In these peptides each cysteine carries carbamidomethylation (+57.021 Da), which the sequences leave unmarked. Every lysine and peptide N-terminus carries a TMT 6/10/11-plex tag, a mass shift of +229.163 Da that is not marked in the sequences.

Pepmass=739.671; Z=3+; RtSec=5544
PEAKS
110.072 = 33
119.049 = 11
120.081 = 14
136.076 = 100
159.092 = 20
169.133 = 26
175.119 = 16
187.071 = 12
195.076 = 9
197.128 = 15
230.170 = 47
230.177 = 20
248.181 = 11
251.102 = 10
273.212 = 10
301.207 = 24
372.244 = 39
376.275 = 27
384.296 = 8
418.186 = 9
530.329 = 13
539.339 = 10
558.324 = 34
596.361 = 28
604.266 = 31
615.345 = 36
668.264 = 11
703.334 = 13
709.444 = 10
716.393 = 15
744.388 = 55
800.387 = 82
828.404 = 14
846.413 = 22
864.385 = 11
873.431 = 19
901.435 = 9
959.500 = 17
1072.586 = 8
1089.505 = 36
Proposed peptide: AAWGEETDYTPVWCM[Oxidation]R
Assignment confidence: 99%
Mods: oxidation on M15 | Monoisotopic mass: 2215.9870 Da | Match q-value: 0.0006 | Protein: Uroporphyrinogen decarboxylase (UROD, P06132) | Position in protein: 22-37 | Neutral mass: 2215.991 Da | Residues the ladder does not order: T7-D8, Y9-T10, P11-V12, W13-M15
Ion assignments: {"y1": 175.119, "y4": 668.264, "y6": 864.385, "b1": 301.207, "b2": 372.244, "b3": 558.324, "b4": 615.345, "b5": 744.388, "b6": 873.431, "b8": 1089.505, "y3-CH4SO": 418.186, "y4-CH4SO": 604.266, "y5-CH4SO": 703.334, "y6-CH4SO": 800.387, "y7-CH4SO": 901.435, "a1": 273.212, "a3": 530.329, "a5": 716.393, "internal-PV-CO": 169.133, "internal-GE": 187.071, "internal-PV": 197.128, "imm Y": 136.076, "imm W": 159.092, "cleaved tag": 230.170}

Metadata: The sample derives from Homo sapiens. Sample details: run type: fraction series; material: cells; fraction: 4. Digested with trypsin. Note that the data were acquired on Q Exactive HF with HCD fragmentation.